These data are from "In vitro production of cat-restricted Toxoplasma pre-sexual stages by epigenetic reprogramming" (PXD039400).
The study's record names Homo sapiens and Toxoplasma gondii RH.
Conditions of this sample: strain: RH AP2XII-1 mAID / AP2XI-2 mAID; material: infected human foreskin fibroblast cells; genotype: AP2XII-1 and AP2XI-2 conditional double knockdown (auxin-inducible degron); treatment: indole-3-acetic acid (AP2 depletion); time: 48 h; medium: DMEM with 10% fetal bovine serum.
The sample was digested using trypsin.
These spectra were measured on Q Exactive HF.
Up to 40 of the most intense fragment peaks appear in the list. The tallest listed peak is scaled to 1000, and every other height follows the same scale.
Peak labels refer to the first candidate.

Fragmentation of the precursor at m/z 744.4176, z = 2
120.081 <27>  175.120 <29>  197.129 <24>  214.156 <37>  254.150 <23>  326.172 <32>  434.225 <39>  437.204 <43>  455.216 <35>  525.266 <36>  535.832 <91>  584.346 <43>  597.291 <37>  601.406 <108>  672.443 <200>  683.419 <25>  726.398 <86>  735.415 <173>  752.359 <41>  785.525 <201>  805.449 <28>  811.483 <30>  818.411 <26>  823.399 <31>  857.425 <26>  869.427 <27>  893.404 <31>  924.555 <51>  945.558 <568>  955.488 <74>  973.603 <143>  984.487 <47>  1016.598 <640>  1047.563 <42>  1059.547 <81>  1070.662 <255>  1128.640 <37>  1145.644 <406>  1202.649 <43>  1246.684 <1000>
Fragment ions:
m/z 175.120: y1
m/z 214.156: a2
m/z 326.172: b3-NH3
m/z 455.216: b4-NH3
m/z 525.266: b5-H2O
m/z 601.406: y5
m/z 672.443: y6
m/z 735.415: precursor-H2O 2+
m/z 785.525: y7
m/z 869.427: b8-H2O
m/z 945.558: y8
m/z 1016.598: y9
m/z 1145.644: y10
m/z 1246.684: y11
Possible peptides: {"QLTEAC(cam)LASLLLR": 0.99}
Calculated monoisotopic mass: 1486.8177 Da
Precursor mass error: +1.9 ppm
Share of listed intensity explained: 71%
Backbone bonds with an ion: 8 of 12
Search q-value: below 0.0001
Source protein: XPG N-terminal domain-containing protein (TGVEG_212250, V5B9R9)
Position in protein: 269-281
Precursor neutral mass: 1486.821 Da